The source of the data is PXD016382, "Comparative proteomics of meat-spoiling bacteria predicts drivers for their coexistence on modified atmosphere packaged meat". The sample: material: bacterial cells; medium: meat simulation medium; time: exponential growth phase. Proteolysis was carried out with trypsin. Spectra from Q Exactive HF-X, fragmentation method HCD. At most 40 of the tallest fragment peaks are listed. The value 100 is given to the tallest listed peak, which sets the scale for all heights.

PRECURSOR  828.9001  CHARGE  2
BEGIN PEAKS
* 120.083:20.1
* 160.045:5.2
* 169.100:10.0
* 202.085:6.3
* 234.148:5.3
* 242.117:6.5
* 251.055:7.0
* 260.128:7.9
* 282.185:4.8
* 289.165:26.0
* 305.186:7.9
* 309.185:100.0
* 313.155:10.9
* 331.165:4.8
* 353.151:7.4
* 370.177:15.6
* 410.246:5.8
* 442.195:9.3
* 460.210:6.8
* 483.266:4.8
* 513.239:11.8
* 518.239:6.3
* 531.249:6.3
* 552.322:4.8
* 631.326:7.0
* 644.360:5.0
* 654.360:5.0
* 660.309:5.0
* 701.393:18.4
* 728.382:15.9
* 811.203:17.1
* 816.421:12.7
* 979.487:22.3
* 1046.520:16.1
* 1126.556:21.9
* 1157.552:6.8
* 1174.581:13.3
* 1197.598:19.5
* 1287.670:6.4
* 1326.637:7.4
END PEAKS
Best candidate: TGTAEAFYDGPLEASK
Reliability: secure
PTMs: none
Molecular formula: C73H109N17O27
Backbone bonds with an ion: 9 of 15
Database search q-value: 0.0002
Observed mass: 1655.786 Da
Labelled peaks: 120.083: F immonium | 234.148: y2 | 242.117: b3-H2O | 260.128: b3 | 305.186: y3 | 313.155: b4-H2O | 331.165: b4 | 442.195: b5-H2O | 460.210: b5 | 513.239: b6-H2O | 531.249: b6 | 660.309: b7-H2O | 701.393: y7 | 816.421: y8 | 979.487: y9 | 1126.556: y10 | 1197.598: y11 | 1326.637: y12